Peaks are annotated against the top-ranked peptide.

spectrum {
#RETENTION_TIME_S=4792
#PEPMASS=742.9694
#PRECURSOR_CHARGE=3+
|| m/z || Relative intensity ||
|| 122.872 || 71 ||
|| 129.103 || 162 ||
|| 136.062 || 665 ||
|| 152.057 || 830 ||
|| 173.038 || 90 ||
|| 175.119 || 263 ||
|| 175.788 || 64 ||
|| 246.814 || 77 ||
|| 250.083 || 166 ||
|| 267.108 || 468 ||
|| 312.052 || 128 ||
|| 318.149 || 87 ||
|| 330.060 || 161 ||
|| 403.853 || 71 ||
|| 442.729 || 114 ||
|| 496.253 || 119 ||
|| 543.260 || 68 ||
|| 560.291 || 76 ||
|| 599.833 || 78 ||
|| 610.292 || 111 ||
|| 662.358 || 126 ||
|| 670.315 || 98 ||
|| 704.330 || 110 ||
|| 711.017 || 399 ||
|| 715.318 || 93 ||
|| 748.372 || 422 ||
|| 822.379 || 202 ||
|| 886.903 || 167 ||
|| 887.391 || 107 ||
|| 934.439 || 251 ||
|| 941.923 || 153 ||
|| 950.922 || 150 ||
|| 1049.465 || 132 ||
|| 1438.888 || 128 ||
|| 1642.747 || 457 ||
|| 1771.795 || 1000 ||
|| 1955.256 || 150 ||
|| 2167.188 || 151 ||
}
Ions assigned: y1 +R 175.12; y4 +AQW 560.29; y6 +ST 748.37; y8 +GE 934.44; y9 +D 1049.47; y13++ 715.32; y15 +GR 1642.75; y16 +E 1771.80; y4-NH3 543.26; y17-NH3++ 941.92
Assignment: S[+79.9663]C[+57.0215]QEGRPGPEDGESTAQWR
Confidence: probable
Close rivals: none close
Modifications: phosphorylation on S1 and carbamidomethylation on C2
Elemental formula: C86H132N29O37PS
Precursor error: +3.0 ppm
Bonds covered: 8 of 18
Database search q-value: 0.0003
Organism: Mus musculus

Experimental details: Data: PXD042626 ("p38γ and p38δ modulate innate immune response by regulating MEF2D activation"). Sampled organism(s): Mus musculus. The study asks which substrates the alternative p38 kinases p38γ and p38δ phosphorylate in LPS-stimulated macrophages, using mice expressing kinase-inactive p38γ and lacking p38δ (KIKO), double knockout mice and wild type. Peritoneal macrophages, unstimulated or LPS-stimulated, were compared by phosphoproteomics in triplicate. enzyme=trypsin. MS used: Q Exactive HF.